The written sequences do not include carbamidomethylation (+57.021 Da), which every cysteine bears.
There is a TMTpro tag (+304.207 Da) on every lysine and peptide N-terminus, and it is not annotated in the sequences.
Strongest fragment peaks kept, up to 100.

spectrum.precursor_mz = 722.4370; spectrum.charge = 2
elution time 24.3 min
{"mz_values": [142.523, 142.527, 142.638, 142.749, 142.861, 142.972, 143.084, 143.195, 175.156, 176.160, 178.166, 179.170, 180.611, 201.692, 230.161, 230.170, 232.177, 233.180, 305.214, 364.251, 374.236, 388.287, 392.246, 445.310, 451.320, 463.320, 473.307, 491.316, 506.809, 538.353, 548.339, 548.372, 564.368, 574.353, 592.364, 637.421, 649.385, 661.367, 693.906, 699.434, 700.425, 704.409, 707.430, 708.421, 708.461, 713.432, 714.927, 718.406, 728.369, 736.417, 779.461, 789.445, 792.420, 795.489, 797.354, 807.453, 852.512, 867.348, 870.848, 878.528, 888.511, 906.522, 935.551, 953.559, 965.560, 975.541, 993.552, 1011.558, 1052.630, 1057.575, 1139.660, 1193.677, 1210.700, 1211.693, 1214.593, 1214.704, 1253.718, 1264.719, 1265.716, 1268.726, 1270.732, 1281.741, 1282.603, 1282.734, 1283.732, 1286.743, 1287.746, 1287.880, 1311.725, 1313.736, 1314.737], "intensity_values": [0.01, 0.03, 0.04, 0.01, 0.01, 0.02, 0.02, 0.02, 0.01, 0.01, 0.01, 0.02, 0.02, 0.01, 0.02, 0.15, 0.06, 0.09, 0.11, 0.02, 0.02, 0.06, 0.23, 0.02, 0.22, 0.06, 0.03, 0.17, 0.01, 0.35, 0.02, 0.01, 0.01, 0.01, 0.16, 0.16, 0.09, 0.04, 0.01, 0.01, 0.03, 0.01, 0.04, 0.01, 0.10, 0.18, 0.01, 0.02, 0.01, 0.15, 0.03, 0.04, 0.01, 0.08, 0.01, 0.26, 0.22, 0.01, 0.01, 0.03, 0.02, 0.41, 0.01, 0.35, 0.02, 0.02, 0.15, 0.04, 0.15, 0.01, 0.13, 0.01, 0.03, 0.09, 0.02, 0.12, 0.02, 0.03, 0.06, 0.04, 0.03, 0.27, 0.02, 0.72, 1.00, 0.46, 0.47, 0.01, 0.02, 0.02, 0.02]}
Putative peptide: SVTGSAVSK (confident)
Modified residues: only the fixed ones | Chemical formula: C50[13C]14H112N12[15N]4O20 | Monoisotopic mass: 1442.8590 Da | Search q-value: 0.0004 | Protein match: Phosphatidylinositol-binding clathrin assembly protein (Picalm, Q7M6Y3) | Protein's organism: Mus musculus
Fragment annotation: tag ion = 305.214, a1 = 364.251, b1 = 392.246, y1 = 451.320, a2 = 463.320, b2-H2O = 473.307, b2 = 491.316, y2 = 538.353, a3 = 564.368, b3-H2O = 574.353, b3 = 592.364, y3 = 637.421, b4 = 649.385, a5 = 708.421, y4 = 708.461, parent-H2O 2+ = 713.432, b5-H2O = 718.406, b5 = 736.417, a6 = 779.461, b6-H2O = 789.445, y5 = 795.489, b6 = 807.453, y6 = 852.512, a7 = 878.528, b7-H2O = 888.511, b7 = 906.522, y7-H2O = 935.551, y7 = 953.559, a8 = 965.560, b8-H2O = 975.541, b8 = 993.552, y8 = 1052.630

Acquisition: The sample derives from Mus musculus. Proximity biotinylation with an Arl13b-TurboID knock-in mouse was used to map the proteome of primary cilia in brain and compare it with kidney cilia. Streptavidin-enriched biotinylated proteins from TurboID and control tissues were quantified by multiplexed TMTpro proteomics after high-pH fractionation. Sample details: extract: streptavidin-enriched biotinylated proteins; fraction: fraction 8. Peptides were generated by digestion with trypsin. Acquired with HCD fragmentation.